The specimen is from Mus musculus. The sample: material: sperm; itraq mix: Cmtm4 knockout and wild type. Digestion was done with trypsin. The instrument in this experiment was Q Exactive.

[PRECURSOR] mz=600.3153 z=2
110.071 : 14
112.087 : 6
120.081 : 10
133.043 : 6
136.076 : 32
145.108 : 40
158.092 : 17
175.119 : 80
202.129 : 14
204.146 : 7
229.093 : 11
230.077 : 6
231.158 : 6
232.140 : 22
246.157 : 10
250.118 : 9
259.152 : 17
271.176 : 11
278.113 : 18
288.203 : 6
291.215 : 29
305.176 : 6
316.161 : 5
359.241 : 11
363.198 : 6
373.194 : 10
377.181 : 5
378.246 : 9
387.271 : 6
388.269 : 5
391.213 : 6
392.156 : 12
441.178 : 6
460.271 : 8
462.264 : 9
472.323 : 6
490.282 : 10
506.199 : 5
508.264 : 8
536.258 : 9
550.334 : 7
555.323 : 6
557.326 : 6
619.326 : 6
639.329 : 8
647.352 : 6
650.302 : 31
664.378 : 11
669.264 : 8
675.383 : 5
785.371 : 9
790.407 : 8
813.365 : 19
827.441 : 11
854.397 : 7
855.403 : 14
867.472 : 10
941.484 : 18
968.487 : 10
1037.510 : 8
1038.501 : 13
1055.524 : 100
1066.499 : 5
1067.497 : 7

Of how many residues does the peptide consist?
Its length is 8 residues.

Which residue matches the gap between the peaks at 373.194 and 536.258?
The step is 163.064; tyrosine (Y) has residue mass 163.063 and matches it.

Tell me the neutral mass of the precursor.
The value is 1198.616 Da, the product of (m/z − 1.00728) and 2.

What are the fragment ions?
175.12 = y(1) | 288.20 = y(2) | 387.27 = y(3) | 550.33 = y(4) | 664.38 = y(5) | 827.44 = y(6) | 941.48 = y(7) | 259.15 = b(1) | 373.19 = b(2) | 536.26 = b(3) | 650.30 = b(4) | 813.37 = b(5) | 158.09 = y(1)-NH3 | 271.18 = y(2)-NH3 | 647.35 = y(5)-NH3 | 231.16 = a(1) | 508.26 = a(3) | 785.37 = a(5) | 377.18 = internal NYV | 392.16 = internal NYN | 441.18 = internal YNY | 112.09 = imm. R-NH3 | 136.08 = imm. Y | 145.11 = cleaved tag

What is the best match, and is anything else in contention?
(+144.10)-NNYNYVIR
Certainty: firm, 99%

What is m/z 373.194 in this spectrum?
m/z: 373.194 | Ion: b(2) | Description: the first 2 residues (NN), charge 1+

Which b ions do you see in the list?
b1, b2, b3, b4 and b5.

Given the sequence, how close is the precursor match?
Theory gives m/z 600.3181; the error is then -4.7 ppm.